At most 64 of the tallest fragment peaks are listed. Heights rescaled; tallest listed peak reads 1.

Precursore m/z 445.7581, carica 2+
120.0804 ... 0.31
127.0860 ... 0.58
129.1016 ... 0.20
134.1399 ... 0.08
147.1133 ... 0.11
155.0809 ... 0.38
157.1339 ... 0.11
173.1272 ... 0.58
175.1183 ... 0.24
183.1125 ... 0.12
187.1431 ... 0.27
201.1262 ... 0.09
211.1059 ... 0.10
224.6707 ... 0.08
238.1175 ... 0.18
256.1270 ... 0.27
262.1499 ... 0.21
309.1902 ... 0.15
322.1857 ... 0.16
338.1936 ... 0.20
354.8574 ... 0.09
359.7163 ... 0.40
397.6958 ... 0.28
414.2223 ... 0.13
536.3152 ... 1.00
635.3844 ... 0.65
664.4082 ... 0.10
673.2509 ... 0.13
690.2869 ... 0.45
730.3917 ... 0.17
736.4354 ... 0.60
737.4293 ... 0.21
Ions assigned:
175.12,y1 +R
322.19,y2 +F
536.32,y4 +TI
635.38,y5 +V
736.44,y6 +T
155.08,b2 +GP
256.13,b3 +T
309.19,y5-H2O(2+)
359.72,y6-H2O(2+)
238.12,b3-H2O
127.09,a2
120.08,immonium F
Best hit: GPTVTIFR (firm)
Chemical formula: C41H67N11O11
Cleavages seen: 5 of 7
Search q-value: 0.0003
Organism: Caenorhabditis elegans
Precursor neutral mass: 889.502 Da
Residues the ladder does not order: G1-P2, T5-I6

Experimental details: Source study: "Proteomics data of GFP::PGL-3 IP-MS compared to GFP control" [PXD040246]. The sample was sourced from Caenorhabditis elegans. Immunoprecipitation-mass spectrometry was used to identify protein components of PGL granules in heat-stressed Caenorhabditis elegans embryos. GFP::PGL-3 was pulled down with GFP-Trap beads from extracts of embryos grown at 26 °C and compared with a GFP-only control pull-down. Experimental condition: material: embryos; treatment: heat stress (26 °C); extract: GFP-Trap immunoprecipitation. Proteolytic enzyme: trypsin. The peptide ions were fragmented by HCD; the mass spectrometer was Orbitrap Exploris 480.